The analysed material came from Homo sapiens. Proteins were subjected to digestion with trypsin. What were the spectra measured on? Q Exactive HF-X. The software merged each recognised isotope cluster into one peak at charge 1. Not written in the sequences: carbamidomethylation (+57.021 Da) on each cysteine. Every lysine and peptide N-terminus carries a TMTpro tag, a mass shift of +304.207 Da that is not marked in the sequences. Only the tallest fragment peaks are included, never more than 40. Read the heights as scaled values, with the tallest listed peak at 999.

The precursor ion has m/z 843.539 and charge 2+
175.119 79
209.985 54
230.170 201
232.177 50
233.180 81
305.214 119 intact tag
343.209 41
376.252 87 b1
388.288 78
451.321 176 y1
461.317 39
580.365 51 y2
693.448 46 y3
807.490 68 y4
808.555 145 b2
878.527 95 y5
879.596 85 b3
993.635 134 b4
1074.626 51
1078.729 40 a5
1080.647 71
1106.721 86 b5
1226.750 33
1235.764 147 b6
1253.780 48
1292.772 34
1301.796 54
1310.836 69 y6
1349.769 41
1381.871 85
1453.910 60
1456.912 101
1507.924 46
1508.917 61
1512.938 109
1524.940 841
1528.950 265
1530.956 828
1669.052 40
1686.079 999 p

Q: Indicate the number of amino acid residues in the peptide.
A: It contains 7 residues.

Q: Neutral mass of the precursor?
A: A neutral mass of 1685.063 Da follows from (m/z − 1.00728) × 2.

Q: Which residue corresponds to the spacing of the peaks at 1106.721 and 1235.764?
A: The gap comes to 129.043. The residue that fits is glutamate (E), residue mass 129.043.

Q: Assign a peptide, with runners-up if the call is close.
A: AKANLEK
Conf.: 0.99

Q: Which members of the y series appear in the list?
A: y1, y2, y3, y4, y5 and y6.